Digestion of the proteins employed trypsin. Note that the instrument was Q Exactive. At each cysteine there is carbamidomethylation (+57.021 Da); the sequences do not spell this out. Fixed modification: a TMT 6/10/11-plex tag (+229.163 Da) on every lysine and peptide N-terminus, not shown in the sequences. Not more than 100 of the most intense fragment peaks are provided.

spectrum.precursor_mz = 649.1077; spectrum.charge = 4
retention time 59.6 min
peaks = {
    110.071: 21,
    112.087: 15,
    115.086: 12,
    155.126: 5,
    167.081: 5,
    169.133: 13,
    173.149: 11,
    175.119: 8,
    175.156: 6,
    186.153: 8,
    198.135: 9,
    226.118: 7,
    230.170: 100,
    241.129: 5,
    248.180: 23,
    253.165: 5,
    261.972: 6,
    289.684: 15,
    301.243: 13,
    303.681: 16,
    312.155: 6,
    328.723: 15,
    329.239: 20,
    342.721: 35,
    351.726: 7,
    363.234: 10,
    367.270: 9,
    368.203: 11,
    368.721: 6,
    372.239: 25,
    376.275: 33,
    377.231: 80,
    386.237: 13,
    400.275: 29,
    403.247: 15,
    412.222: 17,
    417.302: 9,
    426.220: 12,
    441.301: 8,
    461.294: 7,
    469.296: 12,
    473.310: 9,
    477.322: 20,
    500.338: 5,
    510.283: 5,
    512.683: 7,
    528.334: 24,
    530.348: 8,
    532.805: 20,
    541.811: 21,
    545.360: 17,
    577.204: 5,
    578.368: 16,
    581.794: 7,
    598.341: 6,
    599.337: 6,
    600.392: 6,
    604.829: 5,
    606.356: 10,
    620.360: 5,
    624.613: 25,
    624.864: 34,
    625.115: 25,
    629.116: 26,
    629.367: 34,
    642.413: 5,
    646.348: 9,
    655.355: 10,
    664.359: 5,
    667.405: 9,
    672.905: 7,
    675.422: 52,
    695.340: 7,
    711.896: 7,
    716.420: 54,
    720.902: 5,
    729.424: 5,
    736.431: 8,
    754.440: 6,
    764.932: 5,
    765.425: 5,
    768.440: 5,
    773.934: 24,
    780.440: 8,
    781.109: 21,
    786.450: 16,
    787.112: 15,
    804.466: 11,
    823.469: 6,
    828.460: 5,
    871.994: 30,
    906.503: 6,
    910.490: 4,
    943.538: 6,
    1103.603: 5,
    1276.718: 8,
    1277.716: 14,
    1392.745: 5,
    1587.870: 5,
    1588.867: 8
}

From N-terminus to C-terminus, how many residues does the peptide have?
Residue count: 19.

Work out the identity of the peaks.
immonium R-NH3 = 112.087 | whole tag = 230.170 | a(1)+ = 301.243 | internal PVD = 312.155 | b(1)+ = 329.239 | b(4)++ = 342.721 | y(1)+ = 376.275 | b(5)-H3PO4++ = 377.231 | b(2)+ = 400.275 | b(5)++ = 426.220 | y(2)+ = 477.322 | a(3)+ = 500.338 | b(3)+ = 528.334 | b(8)-H3PO4++ = 532.805 | y(3)+ = 578.368 | b(8)++ = 581.794 | b(10)-H3PO4++ = 604.829 | p-H3PO4++++ = 624.613 | p-H3PO4++++ M+1 = 624.864 | p-H3PO4++++ M+2 = 625.115 | b(11)-H3PO4++ = 655.355 | b(4)-NH3+ = 667.405 | y(10)++ = 672.905 | y(4)+ = 675.422 | b(11)-H2O++ = 695.340 | b(12)-H3PO4++ = 711.896 | y(11)++ = 716.420 | y(12)-H2O++ = 764.932 | y(12)-NH3++ = 765.425 | b(13)-H3PO4++ = 768.440 | y(12)++ = 773.934 | y(5)-H2O+ = 786.450 | y(5)+ = 804.466 | y(13)++ = 823.469 | y(14)++ = 871.994 | y(15)-H3PO4++ = 906.503 | y(6)-NH3+ = 943.538

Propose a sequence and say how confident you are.
VAQRS[+79.9663]PVDSGTILREPTTK
P(correct): 99%
Also possible: nothing close